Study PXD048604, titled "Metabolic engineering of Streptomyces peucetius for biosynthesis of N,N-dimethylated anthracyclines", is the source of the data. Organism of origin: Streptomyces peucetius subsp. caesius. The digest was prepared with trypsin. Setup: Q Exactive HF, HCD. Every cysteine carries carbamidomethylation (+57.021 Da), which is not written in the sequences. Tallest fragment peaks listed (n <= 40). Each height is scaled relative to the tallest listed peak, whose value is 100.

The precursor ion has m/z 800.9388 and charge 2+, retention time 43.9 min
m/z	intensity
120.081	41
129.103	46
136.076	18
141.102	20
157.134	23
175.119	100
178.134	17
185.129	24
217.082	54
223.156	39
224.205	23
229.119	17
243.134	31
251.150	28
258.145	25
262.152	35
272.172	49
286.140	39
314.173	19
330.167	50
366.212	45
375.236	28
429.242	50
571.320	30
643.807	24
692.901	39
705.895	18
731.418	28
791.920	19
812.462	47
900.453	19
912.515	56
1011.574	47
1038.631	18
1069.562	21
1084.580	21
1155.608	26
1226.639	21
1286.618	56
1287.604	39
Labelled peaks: 175.119 (y(1)); 375.236 (y(3)); 731.418 (y(6)); 692.901 (y(13) 2+); 217.082 (b(2)); 330.167 (b(3)); 1226.639 (b(12)); 900.453 (y(8)-NH3); 1084.580 (y(10)-NH3); 1155.608 (y(11)-NH3)
Call: SELVAALADRAEVTR (confident, 99%)
Explained intensity: 29% | Cleavages seen: 5 of 14